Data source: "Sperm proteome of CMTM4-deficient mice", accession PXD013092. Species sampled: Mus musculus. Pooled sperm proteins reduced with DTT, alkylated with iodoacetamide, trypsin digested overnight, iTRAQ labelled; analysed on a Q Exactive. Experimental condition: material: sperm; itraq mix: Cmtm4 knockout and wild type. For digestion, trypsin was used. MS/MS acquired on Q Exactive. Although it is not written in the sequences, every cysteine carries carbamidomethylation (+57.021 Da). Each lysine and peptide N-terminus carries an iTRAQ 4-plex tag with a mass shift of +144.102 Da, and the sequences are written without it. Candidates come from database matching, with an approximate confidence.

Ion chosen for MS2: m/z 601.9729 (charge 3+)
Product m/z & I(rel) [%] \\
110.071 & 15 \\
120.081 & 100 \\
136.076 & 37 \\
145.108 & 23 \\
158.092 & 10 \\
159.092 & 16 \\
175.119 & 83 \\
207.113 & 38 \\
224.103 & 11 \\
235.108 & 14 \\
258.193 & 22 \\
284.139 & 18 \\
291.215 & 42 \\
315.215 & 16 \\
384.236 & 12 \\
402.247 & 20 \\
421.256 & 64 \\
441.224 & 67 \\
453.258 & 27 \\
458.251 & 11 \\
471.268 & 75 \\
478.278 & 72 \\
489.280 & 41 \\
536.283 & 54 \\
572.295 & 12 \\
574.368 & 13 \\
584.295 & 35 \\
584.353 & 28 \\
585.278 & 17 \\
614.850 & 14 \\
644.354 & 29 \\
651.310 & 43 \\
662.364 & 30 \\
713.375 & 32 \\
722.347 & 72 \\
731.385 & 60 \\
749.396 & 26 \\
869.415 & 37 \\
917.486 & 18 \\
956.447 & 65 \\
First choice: LYGPSSVSFADDFVR (99%)
Modifications: only the fixed ones
Chemical formula: C80[13C]3H122N19[15N]O25
Calculated monoisotopic mass: 1802.8961 Da
Error: +0.4 ppm
Bond coverage: 11 of 14
Taxon: Mus musculus
Fragment matches: 120.081 is imm. F, 136.076 is imm. Y, 145.108 is cleaved tag, 158.092 is y1-NH3, 175.119 is y1, 207.113 is int(SF-CO), 235.108 is int(SF), 258.193 is b1, 421.256 is b2, 478.278 is b3, 536.283 is y4, 644.354 is b5-H2O, 651.310 is y5, 662.364 is b5, 722.347 is y6, 731.385 is b6-H2O, 749.396 is b6, 869.415 is y7, 917.486 is b8-H2O, 956.447 is y8